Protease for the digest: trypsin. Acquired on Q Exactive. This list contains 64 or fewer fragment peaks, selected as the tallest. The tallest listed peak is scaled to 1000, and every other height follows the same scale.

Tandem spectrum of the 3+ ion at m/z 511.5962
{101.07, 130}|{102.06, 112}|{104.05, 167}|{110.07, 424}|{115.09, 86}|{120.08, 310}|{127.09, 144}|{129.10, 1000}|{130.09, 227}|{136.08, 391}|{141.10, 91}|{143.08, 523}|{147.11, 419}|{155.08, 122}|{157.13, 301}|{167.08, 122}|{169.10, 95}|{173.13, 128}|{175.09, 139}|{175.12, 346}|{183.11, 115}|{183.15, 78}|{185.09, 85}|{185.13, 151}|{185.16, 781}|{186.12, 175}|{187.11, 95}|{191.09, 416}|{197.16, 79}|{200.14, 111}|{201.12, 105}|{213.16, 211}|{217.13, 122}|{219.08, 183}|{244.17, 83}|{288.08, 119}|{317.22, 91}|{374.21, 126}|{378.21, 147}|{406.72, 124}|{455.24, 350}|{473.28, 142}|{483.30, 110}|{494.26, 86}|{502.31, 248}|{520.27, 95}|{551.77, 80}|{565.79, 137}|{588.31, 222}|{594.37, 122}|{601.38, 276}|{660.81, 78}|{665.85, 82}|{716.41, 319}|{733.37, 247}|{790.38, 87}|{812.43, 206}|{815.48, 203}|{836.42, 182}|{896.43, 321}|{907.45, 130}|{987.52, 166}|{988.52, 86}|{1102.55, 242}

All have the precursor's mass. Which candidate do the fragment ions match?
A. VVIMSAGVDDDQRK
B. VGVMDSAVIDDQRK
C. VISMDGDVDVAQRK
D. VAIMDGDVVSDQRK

C.

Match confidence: secure, 99%
Peaks accounted for:
147.11 y1
502.31 y4
601.38 y5
716.41 y6
815.48 y7
987.52 y9
494.26 y9 2+
1102.55 y10
551.77 y10 2+
660.81 y12 2+
213.16 b2
129.10 y1-H2O
130.09 y1-NH3
185.16 a2
288.08 internal DGD
101.07 imm Q
104.05 imm M